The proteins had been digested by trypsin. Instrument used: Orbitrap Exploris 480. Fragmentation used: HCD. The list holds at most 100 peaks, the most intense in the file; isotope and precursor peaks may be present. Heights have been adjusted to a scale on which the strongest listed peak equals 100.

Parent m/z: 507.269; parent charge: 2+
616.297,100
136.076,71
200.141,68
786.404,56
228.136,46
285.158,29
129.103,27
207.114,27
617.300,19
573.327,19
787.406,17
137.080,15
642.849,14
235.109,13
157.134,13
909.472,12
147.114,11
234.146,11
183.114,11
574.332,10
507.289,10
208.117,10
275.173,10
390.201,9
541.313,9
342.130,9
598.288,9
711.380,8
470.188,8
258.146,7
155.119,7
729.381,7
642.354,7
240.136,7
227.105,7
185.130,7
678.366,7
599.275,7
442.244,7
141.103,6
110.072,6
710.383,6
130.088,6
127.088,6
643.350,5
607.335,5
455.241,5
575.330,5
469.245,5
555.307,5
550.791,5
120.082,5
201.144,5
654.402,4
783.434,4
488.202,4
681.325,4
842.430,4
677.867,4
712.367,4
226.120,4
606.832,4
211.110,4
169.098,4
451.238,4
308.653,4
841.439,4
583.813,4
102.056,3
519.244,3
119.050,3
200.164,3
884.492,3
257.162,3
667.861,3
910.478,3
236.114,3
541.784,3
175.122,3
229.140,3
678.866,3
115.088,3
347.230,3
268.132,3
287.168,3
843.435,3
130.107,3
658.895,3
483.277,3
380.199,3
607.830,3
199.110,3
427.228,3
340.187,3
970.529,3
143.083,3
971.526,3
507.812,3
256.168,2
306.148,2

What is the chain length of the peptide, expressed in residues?
Length: 9 residues.

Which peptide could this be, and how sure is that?
NLGLPEDQK
Chance of being right: 99%

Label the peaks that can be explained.
immonium E (102.056); y1-H2O+ (129.103); y1-NH3+ (130.088); y1-H2O+ isotope (130.107); y1+ (147.114); int(PE-CO) (199.110); a2+ (200.141); a2+ isotope (201.144); b2-NH3+ (211.110); int(PE) (227.105); b2+ (228.136); b2+ isotope (229.140); a3+ (257.162); y2-NH3+ (258.146); b3-NH3+ (268.132); y2+ (275.173); b3+ (285.158); y5++ (308.653); int(LPE) (340.187); int(PED) (342.130); y3+ (390.201); int(PEDQ) (470.188); y4+ (519.244); y5-H2O+ (598.288); y5-NH3+ (599.275); y5+ (616.297); y5+ isotope (617.300); y6+ (729.381); y7+ (786.404); y7+ isotope (787.406)
Likely also present: YAALEKMHPELSK/3 at m/z 506.27, with y2+ (234.146); b2+ (235.109); b3+ (306.148); y3+ (347.230); y5+ (573.327); y6+ (710.383)